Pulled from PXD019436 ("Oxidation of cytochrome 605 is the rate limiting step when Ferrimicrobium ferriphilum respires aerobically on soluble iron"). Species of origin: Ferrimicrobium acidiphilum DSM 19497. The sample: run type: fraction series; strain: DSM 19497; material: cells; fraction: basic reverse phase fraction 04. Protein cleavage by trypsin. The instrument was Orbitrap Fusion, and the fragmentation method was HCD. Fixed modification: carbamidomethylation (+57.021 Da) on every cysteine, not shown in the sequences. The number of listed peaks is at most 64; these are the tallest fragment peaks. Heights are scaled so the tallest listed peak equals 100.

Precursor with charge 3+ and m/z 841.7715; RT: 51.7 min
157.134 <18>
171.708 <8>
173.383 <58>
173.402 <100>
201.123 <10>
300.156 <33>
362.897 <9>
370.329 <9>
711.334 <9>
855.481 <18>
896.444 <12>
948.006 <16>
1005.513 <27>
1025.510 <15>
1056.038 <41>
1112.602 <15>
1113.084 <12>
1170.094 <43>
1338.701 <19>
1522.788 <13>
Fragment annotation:
ion	m/z
y8	896.444
y9	1025.510
y12	1338.701
y14	1522.788
y17^2+	948.006
y18^2+	1005.513
y19^2+	1056.038
y21^2+	1170.094
b3	300.156
a2	157.134
int SI	201.123
Possible peptides:
1. ALDITDWSVLASILESHGLEPEK (confidence 0.90)
Modifications: none
Precursor mass error: +0.9 ppm
Share of listed intensity explained: 51%
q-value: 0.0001
Source protein: DSBA-like thioredoxin domain protein (FEAC_00730, A0A0D8FY52)